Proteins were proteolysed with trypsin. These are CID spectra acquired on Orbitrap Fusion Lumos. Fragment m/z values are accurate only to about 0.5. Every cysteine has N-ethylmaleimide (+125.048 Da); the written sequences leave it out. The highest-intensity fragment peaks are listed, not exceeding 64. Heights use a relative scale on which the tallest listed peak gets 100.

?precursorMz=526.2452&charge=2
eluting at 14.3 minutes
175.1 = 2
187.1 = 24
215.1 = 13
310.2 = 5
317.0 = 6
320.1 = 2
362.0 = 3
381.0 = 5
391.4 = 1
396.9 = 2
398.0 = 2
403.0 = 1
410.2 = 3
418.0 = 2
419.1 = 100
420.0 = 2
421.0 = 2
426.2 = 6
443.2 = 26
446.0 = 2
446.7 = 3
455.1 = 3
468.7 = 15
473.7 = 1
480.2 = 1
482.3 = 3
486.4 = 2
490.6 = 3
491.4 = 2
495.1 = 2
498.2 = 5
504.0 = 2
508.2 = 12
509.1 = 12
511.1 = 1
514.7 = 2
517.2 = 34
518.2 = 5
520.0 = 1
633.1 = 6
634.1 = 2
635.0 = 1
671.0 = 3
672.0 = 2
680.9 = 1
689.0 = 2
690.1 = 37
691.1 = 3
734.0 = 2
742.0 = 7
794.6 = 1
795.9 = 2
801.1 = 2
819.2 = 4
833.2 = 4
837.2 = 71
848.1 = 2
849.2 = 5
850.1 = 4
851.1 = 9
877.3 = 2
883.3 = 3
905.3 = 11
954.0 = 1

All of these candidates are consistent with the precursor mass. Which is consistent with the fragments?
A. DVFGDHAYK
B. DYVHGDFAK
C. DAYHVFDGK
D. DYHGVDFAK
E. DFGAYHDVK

Choice A (DVFGDHAYK). Tally of matched b and y ions: 14 for A, 5 for B, 4 for C, 5 for D and 6 for E.

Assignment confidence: high
Marked peaks: 310.2 y2+ | 381.0 y3+ | 633.1 y5+ | 317.0 y5++ | 690.1 y6+ | 837.2 y7+ | 468.7 y8++ | 215.1 b2+ | 362.0 b3+ | 419.1 b4+ | 671.0 b6+ | 742.0 b7+ | 905.3 b8+ | 819.2 y7-H2O+ | 187.1 a2+ | 517.2 prec-H2O++ | 420.0 b4+ isotope | 634.1 y5+ isotope | 691.1 y6+ isotope